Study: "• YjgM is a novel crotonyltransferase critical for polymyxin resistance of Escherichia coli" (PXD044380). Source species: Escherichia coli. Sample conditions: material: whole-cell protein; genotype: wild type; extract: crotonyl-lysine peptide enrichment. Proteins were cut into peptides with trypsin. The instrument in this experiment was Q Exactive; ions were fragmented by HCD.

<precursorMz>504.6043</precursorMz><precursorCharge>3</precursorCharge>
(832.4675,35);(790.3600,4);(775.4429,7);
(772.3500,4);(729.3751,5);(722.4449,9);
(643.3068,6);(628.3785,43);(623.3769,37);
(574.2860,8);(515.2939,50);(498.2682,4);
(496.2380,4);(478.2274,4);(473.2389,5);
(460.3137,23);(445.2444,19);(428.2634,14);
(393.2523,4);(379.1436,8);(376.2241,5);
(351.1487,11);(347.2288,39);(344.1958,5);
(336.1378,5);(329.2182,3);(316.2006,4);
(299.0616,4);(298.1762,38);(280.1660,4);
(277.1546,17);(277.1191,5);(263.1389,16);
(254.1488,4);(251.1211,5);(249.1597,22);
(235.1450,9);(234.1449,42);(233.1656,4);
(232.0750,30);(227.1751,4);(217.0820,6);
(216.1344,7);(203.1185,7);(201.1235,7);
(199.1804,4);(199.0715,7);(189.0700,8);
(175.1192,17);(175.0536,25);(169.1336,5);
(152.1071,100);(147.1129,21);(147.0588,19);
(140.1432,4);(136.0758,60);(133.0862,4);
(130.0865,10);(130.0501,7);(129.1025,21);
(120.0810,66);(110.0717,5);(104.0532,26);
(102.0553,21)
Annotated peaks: y1 +K 147.11; y2 +S 234.14; y3 +L 347.23; y4 +I 460.31; y5 +Y 623.38; y6 +V 722.44; b2 +TK[Crotonyl] 298.18; b3 +F 445.24; b4 +E 574.29; b6 +SE 790.36; y1-H2O 129.10; y1-NH3 130.09; y2-H2O 216.13; y3-H2O 329.22; b2-H2O 280.17; b5-H2O 643.31; b6-H2O 772.35; int. VYI 376.22; int. K[Crotonyl]FE 473.24; immonium E 102.06; immonium F 120.08; immonium Y 136.08
Peptide: TK[Crotonyl]FESEVYILSK (confidence 90%)
Chemical formula: C71H110N14O22; Matched intensity: 44%; Bonds covered: 9 of 11; Protein's organism: Escherichia coli; Precursor neutral mass: 1510.791 Da; Peptide ends: one end was not made by the enzyme